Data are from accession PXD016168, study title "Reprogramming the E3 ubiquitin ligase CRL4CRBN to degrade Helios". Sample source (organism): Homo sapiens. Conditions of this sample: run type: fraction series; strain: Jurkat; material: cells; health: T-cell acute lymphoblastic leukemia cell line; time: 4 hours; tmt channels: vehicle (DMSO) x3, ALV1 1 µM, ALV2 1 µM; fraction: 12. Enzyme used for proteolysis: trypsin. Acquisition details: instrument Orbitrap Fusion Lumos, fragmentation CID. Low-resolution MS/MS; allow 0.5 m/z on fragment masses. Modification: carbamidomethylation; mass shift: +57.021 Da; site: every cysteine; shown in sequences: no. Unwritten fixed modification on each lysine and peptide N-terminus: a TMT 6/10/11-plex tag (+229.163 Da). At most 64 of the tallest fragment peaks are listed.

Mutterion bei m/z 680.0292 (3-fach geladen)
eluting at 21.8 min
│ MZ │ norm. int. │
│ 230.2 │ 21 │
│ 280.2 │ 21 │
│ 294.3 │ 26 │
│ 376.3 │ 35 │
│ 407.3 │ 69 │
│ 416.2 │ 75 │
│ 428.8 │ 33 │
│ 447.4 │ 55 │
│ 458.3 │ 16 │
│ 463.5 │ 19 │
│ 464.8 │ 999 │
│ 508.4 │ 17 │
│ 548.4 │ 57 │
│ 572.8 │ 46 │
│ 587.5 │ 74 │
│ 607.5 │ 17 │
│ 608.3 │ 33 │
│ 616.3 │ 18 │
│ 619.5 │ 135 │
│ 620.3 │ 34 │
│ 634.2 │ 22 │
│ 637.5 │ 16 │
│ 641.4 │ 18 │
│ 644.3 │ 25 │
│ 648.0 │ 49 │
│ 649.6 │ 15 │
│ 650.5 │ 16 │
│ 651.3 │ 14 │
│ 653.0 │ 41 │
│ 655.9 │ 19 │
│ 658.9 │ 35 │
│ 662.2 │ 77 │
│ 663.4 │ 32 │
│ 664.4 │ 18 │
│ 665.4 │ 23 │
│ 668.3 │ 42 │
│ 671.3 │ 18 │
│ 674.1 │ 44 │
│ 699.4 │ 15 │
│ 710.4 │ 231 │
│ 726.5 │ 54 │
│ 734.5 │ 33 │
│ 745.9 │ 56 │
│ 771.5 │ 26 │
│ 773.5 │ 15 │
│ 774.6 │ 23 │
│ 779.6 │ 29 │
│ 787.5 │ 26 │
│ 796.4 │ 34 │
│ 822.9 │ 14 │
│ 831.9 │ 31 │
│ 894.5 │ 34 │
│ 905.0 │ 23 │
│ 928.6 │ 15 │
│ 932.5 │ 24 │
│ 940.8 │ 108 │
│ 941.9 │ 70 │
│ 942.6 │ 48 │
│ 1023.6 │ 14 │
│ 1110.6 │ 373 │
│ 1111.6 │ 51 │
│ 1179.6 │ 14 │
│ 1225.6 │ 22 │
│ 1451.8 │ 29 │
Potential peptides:
1. KPEN[+0.9840]SECDATAK, 0.99
Modified residues: deamidation on N4 | Monoisotopic mass: 2037.0657 Da | Error: +0.0 ppm | Explained intensity: 69% | Bond coverage: 10 of 11 | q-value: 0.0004 | Observed mass: 2037.066 Da | Order not fixed by the main ion series: P2-E3
Fragment ions:
ion	m/z
y1	376.3
y2	447.4
y3	548.4
y4	619.5
y5	734.5
y6	894.5
y7	1023.6
y8	1110.6
y9	1225.6
y11	1451.8
y11²⁺	726.5
b1	587.5
b1²⁺	294.3
b3²⁺	407.3
b4	928.6
b4²⁺	464.8
b6²⁺	572.8
b7²⁺	653.0
b8²⁺	710.4
b9²⁺	745.9
b10²⁺	796.4
b11²⁺	831.9
b10-H2O²⁺	787.5
y4 isotope	620.3
y8 isotope	1111.6